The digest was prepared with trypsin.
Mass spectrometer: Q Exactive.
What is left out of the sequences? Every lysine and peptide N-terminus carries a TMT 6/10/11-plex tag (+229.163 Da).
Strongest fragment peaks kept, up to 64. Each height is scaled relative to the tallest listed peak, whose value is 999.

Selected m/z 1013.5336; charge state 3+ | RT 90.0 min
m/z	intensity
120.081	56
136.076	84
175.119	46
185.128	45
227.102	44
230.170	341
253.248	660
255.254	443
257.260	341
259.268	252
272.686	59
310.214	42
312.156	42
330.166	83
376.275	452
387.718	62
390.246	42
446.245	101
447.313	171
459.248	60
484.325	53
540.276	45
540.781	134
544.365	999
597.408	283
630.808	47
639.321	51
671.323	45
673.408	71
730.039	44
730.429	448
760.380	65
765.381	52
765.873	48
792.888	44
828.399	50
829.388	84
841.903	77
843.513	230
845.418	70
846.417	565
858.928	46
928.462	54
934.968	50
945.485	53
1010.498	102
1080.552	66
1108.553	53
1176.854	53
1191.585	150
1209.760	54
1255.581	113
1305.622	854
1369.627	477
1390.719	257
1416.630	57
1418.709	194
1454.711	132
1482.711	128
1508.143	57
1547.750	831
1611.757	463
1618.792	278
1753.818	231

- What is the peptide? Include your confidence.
  1. TDREDVYM[+15.9949]NIEAALTDLIGEPAK: 99%

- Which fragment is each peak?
  136.076 imm(Y) | 185.128 internal AL | 227.102 internal EP | 230.170 cleaved tag | 272.686 y3++ | 312.156 internal LTD-H2O | 330.166 internal LTD | 376.275 y1+ | 446.245 b2+ | 447.313 y2+ | 544.365 y3+ | 673.408 y4+ | 730.429 y5+ | 828.399 b5-H2O+ | 829.388 b5-NH3+ | 841.903 b12++ | 843.513 y6+ | 846.417 b5+ | 928.462 b6-NH3+ | 945.485 b6+ | 1080.552 a7+ | 1108.553 b7+ | 1191.585 b8-CH4SO+ | 1255.581 b8+ | 1305.622 b9-CH4SO+ | 1369.627 b9+ | 1418.709 b10-CH4SO+ | 1454.711 a10+ | 1482.711 b10+ | 1547.750 b11-CH4SO+ | 1611.757 b11+ | 1618.792 b12-CH4SO+ | 1753.818 b13+